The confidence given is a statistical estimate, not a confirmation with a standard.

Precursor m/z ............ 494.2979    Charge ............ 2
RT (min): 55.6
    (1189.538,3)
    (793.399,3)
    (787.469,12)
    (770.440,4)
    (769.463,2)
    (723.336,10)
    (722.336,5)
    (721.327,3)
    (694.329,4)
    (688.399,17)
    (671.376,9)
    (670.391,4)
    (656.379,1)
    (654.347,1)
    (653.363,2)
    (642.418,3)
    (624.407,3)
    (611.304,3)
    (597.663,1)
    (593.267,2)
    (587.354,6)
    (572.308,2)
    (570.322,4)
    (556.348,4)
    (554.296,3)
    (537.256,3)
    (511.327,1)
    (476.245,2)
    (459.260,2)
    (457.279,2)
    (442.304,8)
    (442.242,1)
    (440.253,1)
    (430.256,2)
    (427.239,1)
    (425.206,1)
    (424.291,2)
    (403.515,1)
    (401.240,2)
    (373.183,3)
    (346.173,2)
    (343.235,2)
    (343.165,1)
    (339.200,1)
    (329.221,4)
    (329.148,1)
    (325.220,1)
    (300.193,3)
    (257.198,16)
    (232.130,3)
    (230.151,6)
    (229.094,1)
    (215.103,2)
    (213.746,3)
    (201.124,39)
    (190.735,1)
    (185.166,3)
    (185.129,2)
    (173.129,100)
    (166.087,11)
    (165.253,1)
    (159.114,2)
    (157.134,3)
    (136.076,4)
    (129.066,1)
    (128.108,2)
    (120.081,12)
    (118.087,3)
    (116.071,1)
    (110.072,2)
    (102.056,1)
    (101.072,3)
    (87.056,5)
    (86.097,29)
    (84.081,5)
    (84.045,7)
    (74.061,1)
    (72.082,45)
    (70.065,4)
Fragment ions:
118.087: y1
232.130: y2
346.173: y3
459.260: y4
587.354: y5
688.399: y6
787.469: y7
201.124: b2
300.193: b3
401.240: b4
642.418: b6
215.103: y2-NH3
329.148: y3-NH3
570.322: y5-NH3
670.391: y6-H2O
671.376: y6-NH3
769.463: y7-H2O
770.440: y7-NH3
511.327: b5-H2O
624.407: b6-H2O
427.239: b8-NH3 2+
173.129: a2
229.094: NN internal
230.151: TK internal
329.221: VTK internal
343.235: TKI internal
442.304: LVTK internal
457.279: TKIN internal
72.082: imm. V
74.061: imm. T
84.081: imm. K-NH3
86.097: imm. L/I
87.056: imm. N
Likeliest peptide: SLVTKINNV
Posterior probability: 99%
Other possibilities: none
Modified residues: none; Molecular formula: C43H78N12O14; Error: +5.3 ppm; Share of listed intensity explained: 69%; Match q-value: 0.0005

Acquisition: Organism: Homo sapiens. Sample conditions: extract: MHC class I immunoprecipitated peptides. A protease was not used on the sample before the peptides were measured. The spectra were recorded on orbitrap.